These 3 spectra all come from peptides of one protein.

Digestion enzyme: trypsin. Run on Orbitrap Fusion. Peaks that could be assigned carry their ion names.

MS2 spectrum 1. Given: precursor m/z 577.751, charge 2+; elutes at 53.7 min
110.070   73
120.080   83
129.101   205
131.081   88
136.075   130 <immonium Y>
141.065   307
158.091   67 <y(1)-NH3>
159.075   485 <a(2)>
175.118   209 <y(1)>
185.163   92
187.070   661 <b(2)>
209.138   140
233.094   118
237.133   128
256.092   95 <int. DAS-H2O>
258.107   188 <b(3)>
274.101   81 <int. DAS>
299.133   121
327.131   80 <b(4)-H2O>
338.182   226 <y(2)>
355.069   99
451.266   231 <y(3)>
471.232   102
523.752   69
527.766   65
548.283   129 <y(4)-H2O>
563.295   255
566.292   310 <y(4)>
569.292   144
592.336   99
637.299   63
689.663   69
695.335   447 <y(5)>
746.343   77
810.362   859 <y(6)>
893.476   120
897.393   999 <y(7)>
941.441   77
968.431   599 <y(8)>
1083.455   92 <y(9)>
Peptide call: ADASDEDIYR
Conf.: secure, 99%
Alternatives: none found

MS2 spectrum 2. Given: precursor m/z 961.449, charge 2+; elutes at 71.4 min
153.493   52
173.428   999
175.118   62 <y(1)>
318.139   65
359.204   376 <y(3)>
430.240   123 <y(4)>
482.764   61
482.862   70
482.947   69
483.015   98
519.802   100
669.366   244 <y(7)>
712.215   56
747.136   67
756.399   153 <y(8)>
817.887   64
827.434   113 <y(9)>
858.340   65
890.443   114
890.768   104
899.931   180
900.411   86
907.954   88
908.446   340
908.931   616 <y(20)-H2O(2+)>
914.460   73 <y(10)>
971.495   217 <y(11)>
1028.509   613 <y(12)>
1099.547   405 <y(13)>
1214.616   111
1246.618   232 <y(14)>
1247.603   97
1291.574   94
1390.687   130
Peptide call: SSIEDGSFAGGSASPAAAPSR
Conf.: secure, 99%
Alternatives: none found

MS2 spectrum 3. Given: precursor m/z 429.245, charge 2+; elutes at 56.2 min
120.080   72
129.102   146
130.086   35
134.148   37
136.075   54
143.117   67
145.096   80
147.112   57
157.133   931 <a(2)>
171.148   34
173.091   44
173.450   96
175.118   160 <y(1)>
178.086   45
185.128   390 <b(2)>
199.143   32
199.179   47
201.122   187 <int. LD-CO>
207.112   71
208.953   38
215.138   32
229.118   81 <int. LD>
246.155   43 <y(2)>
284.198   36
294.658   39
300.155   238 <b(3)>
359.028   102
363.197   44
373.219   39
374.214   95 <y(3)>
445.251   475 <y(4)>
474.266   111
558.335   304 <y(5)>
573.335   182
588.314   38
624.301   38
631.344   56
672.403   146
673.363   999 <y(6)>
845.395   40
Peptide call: ALDIAQAR
Conf.: secure, 99%
Alternatives: none found

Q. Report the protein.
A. ABC transporter, ATP-binding protein (CLOSTASPAR_02861, C0D0S4, [Clostridium] asparagiforme).

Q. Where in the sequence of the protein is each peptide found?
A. SSIEDGSFAGGSASPAAAPSR (4-24), ADASDEDIYR (128-137), ALDIAQAR (138-145).

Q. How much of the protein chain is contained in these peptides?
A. The covered part amounts to 39 of 275 residues (14%).